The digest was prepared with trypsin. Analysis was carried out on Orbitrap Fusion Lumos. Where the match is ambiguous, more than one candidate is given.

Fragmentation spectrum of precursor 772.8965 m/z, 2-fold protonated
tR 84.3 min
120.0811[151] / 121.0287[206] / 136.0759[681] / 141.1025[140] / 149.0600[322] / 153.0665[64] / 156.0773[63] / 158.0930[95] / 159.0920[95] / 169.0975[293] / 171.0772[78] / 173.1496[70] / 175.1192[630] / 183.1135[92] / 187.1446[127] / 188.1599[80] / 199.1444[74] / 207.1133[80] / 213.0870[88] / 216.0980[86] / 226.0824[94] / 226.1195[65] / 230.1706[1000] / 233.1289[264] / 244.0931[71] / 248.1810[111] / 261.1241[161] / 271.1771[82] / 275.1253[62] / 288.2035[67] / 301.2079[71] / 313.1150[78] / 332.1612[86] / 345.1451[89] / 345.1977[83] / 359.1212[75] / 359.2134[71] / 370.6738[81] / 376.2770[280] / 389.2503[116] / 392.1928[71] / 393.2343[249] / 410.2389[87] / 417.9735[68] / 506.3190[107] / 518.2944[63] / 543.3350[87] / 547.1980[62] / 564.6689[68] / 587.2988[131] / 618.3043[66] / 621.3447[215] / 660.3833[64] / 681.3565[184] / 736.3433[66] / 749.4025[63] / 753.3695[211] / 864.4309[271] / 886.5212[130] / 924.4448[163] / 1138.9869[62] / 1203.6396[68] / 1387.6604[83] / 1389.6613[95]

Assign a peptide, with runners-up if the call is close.
[TMT6plex]-YLN[Deamidated]QDYETLR
Est. probability: 99%

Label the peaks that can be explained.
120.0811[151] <none> / 121.0287[206] <none> / 136.0759[681] <Imm-Y> / 141.1025[140] <none> / 149.0600[322] <none> / 153.0665[64] <none> / 156.0773[63] <none> / 158.0930[95] <y1-NH3> / 159.0920[95] <none> / 169.0975[293] <none> / 171.0772[78] <none> / 173.1496[70] <none> / 175.1192[630] <y1> / 183.1135[92] <none> / 187.1446[127] <none> / 188.1599[80] <none> / 199.1444[74] <none> / 207.1133[80] <none> / 213.0870[88] <none> / 216.0980[86] <none> / 226.0824[94] <none> / 226.1195[65] <none> / 230.1706[1000] <tag ion> / 233.1289[264] <none> / 244.0931[71] <none> / 248.1810[111] <none> / 261.1241[161] <none> / 271.1771[82] <y2-NH3> / 275.1253[62] <none> / 288.2035[67] <y2> / 301.2079[71] <none> / 313.1150[78] <none> / 332.1612[86] <none> / 345.1451[89] <none> / 345.1977[83] <none> / 359.1212[75] <internal-N[Deamidated]QD> / 359.2134[71] <none> / 370.6738[81] <none> / 376.2770[280] <none> / 389.2503[116] <y3> / 392.1928[71] <none> / 393.2343[249] <b1> / 410.2389[87] <none> / 417.9735[68] <none> / 506.3190[107] <b2> / 518.2944[63] <y4> / 543.3350[87] <none> / 547.1980[62] <none> / 564.6689[68] <none> / 587.2988[131] <none> / 618.3043[66] <none> / 621.3447[215] <b3> / 660.3833[64] <none> / 681.3565[184] <y5> / 736.3433[66] <none> / 749.4025[63] <b4> / 753.3695[211] <none> / 864.4309[271] <b5> / 886.5212[130] <none> / 924.4448[163] <y7> / 1138.9869[62] <none> / 1203.6396[68] <none> / 1387.6604[83] <none> / 1389.6613[95] <none>

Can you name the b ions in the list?
b1, b2, b3, b4 and b5.

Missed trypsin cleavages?
Zero.